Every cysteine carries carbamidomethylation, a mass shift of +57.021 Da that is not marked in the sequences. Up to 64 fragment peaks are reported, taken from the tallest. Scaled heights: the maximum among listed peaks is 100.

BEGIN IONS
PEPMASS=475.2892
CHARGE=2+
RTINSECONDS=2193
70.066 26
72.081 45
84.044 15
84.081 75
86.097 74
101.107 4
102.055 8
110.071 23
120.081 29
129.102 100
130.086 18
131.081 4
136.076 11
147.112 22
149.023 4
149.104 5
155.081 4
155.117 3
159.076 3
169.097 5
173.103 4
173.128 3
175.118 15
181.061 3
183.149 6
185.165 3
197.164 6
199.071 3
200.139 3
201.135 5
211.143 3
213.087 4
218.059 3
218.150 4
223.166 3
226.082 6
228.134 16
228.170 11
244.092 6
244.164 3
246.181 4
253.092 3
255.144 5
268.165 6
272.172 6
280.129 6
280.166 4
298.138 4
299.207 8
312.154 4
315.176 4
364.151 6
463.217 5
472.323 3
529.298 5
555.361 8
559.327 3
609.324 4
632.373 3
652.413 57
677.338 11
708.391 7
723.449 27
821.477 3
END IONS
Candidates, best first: {"KLVSEFVK": 0.99}
PTMs: none | Chemical formula: C45H76N10O12 | Calculated mass: 948.5644 Da | Precursor error: -0.6 ppm | Species: Schistosoma mansoni | Measured neutral mass: 948.564 Da | Residues whose order the peaks leave open: S4-F6
Labelled peaks:
mz,ion
72.081,imm. V
84.044,imm. E-H2O
84.081,imm. K-NH3
86.097,imm. L/I
101.107,a1+
102.055,imm. E
120.081,imm. F
129.102,y1-H2O+
130.086,y1-NH3+
147.112,y1+
228.170,y2-H2O+
246.181,y2+
364.151,int SEF
463.217,int VSEF
609.324,y5+
708.391,y6+
821.477,y7+

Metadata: The origin of the sample is Schistosoma mansoni. Recorded for this sample: material: male head; time: adult, 45 days after mouse infection; sex: male. The proteins were cleaved with trypsin.